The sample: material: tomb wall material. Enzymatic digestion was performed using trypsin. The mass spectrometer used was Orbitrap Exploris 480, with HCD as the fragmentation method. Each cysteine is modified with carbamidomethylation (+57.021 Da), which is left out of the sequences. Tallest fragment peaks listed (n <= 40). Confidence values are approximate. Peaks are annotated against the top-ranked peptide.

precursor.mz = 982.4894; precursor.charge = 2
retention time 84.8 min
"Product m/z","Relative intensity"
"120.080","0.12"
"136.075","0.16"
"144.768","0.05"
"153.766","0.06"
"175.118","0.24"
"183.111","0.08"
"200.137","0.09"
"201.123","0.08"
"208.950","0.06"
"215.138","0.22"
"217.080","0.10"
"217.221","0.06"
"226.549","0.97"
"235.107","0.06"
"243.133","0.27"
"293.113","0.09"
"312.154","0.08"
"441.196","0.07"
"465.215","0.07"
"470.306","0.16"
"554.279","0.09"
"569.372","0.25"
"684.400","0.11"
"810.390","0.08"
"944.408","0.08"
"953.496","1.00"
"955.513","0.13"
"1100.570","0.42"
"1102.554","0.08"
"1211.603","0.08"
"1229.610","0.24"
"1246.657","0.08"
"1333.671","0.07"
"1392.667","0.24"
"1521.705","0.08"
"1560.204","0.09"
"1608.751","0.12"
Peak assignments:
y1+ +R: 175.118
y4+ +PVV: 470.306
y5+ +V: 569.372
y6+ +D: 684.400
y9+ +PGD: 953.496
y10+ +F: 1100.570
y11+ +E: 1229.610
y12+ +Y: 1392.667
y13+ +E: 1521.705
y14+ +S: 1608.751
b2+ +EL: 243.133
y11-H2O+: 1211.603
b5-H2O+: 554.279
a2+: 215.138
int. LS-H2O: 183.111
int. LS: 201.123
int. SE: 217.080
int. EY: 293.113
int. DVP: 312.154
F immonium: 120.080
Y immonium: 136.075
Proposed peptide: ELLSEYEFPGDDVPVVR [0.99]
Molecular formula: C89H134N20O30
Calculated mass: 1962.9575 Da
Order taken from the database: E1-L2, P9-D11, P14-V16